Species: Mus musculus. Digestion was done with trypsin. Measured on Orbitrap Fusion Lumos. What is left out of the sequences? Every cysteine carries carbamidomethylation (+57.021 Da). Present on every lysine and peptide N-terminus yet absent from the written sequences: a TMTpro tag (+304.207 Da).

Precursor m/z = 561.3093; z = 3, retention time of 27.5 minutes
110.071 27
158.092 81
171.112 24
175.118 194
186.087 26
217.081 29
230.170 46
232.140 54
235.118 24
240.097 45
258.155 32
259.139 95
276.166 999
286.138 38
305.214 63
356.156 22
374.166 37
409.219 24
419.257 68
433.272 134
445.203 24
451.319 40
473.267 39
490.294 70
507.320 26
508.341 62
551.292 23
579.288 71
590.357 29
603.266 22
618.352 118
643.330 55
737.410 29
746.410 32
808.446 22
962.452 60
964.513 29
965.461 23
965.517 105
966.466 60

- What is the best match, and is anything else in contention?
  QGQQQAGGDGK
Reliability: 99%

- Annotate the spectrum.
  * 305.214 = intact tag
* 433.272 = b1
* 451.319 = y1
* 473.267 = b2-NH3
* 490.294 = b2
* 508.341 = y2
* 590.357 = a3
* 618.352 = b3
* 737.410 = y5
* 746.410 = b4
* 808.446 = y6

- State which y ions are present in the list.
  y1, y2, y5 and y6.